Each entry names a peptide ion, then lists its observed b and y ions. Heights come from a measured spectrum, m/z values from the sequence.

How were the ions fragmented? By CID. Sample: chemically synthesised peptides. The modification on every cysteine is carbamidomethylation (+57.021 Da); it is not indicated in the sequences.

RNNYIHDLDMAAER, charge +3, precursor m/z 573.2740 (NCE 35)
175.119 40 y1
274.632 20 b4^2+
304.162 20 y2
375.199 60 y3
385.194 110 b3
399.704 310 b6^2+
446.236 140 y4
457.217 999 b7^2+
460.711 30 y8^2+
513.759 220 b8^2+
529.240 280 y9^2+
548.258 200 b4
577.276 110 y5
585.782 20 y10^2+
636.793 60 b10^2+
661.342 709 b5
672.312 130 b11^2+
692.303 390 y6
707.830 40 b12^2+
772.352 90 b13^2+
781.357 20 y13^2+
798.401 30 b6
805.387 300 y7
913.427 20 b7
920.414 390 y8
1057.473 90 y9

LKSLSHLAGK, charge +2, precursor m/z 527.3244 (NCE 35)
204.134 20 y2
242.186 140 b2
275.171 40 y3
329.218 30 b3
388.255 40 y4
406.735 30 y8^2+
425.761 20 b8^2+
442.302 40 b4
454.272 20 b9^2+
470.782 230 y9^2+
612.346 130 y6
666.393 40 b6
725.430 130 y7
779.477 60 b7
812.462 999 y8
850.515 70 b8
907.536 40 b9
940.557 10 y9

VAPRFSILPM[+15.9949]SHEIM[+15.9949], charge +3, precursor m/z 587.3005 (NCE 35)
279.137 20 y2
386.229 40 b7^2+
390.157 20 y6^2+
438.683 969 y7^2+
442.771 290 b8^2+
491.298 30 b9^2+
495.225 160 y8^2+
551.767 20 y9^2+
564.815 50 b10^2+
571.335 10 b5
632.271 40 y5
658.367 20 b6
668.817 10 y11^2+
676.861 20 b12^2+
741.382 80 b13^2+
771.451 230 b7
779.306 20 y6
795.394 699 y13^2+
797.924 999 b14^2+
830.913 20 y14^2+
876.359 699 y7
884.535 500 b8
989.443 30 y8

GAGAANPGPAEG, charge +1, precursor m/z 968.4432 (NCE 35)
373.172 40 y4
430.193 30 y5
527.246 999 y6
539.257 20 b7
596.279 50 b8
641.289 130 y7
712.326 30 y8
764.369 70 b10
783.363 30 y9
840.385 70 y10
893.411 310 b11

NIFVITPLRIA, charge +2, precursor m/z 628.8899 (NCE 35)
203.139 10 y2
228.134 100 b2
359.240 40 y3
375.203 240 b3
441.792 20 y8^2+
472.324 30 y4
474.271 340 b4
515.326 60 y9^2+
527.824 300 b9^2+
569.377 559 y5
571.868 60 y10^2+
584.366 749 b10^2+
587.355 330 b5
670.425 999 y6
688.403 130 b6
783.509 719 y7
785.456 30 b7
882.577 230 y8
898.540 40 b8
1029.646 200 y9
1054.641 90 b9

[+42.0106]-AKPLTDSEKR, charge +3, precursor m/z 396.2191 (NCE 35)
152.111 10 y2^2+
175.119 20 y1
242.150 10 b2
260.148 200 y4^2+
303.214 70 y2
317.661 20 y5^2+
339.203 10 b3
368.185 30 y6^2+
424.727 30 y7^2+
432.257 20 y3
452.287 30 b4
473.254 999 y8^2+
519.289 40 y4
537.301 80 y9^2+
634.315 30 y5
668.361 40 b6
735.363 70 y6